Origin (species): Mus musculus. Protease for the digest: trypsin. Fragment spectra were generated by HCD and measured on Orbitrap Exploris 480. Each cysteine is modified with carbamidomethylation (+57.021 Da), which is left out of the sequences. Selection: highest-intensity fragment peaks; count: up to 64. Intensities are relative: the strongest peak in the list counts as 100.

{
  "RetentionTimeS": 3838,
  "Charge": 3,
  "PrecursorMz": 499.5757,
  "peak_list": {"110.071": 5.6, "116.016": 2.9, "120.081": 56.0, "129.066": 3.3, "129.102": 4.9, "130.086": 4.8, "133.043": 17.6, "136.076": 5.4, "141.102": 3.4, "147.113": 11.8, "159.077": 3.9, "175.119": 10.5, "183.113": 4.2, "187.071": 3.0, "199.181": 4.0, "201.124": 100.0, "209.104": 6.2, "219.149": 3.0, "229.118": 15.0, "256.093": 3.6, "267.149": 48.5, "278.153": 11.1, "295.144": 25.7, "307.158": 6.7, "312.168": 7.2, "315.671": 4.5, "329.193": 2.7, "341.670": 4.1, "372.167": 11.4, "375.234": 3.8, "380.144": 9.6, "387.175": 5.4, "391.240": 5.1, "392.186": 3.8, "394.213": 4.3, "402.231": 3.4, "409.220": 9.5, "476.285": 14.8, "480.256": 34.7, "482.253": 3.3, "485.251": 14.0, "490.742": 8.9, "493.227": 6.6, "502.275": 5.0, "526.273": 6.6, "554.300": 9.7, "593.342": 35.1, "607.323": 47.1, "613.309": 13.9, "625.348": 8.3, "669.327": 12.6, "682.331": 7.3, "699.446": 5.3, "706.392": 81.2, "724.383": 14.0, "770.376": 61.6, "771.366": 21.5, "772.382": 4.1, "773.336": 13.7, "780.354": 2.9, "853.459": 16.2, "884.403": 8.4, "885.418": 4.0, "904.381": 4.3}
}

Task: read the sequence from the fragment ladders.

Precursor: m/z 499.5757; charge: 3+; neutral mass: 1495.705 Da.

Take water plus a proton (19.018) as the start and read the y series from the C-terminus:
y1 175.119: +156.101 = R
y3 409.220: +234.101 = a gap that may be A + Y, or F + S, or H + P (this step gives no order)
y4 480.256: +71.036 = A
y5 593.342: +113.086 = L/I
y6 724.383: +131.041 = M
MH+ - last y ion: 772.33 = residues not identified by this step

For the b series, read from the N-terminus and start from a proton (1.007):
b2 209.104: +208.097 = a gap that may be A + H (this step gives no order)
b3 372.167: +163.063 = Y
b4 485.251: +113.084 = L/I
b5 613.309: +128.058 = Q
b6 773.336: +160.027 = C(+57.02)
b7 904.381: +131.045 = M

Combined: [208.097]YLQCMLA[234.101]R. These steps give only the mass of each gap. L = Leu or Ile.

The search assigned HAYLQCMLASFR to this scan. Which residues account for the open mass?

208.097: HA, 208.096 by calculation
234.101: SF, 234.100 by calculation
Peptide mass: 1495.706 Da (calculated).

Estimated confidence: high
Peaks accounted for:
  120.081 imm(F)
  593.342 y5
  480.256 y4
  133.043 imm(C(cam))
  724.383 y6
  485.251 b4
  613.309 b5
  773.336 b6
  372.167 b3
  175.119 y1
  409.220 y3
  307.158 b5++
  209.104 b2
  110.071 imm(H)
  387.175 b6++
  136.076 imm(Y)
  904.381 b7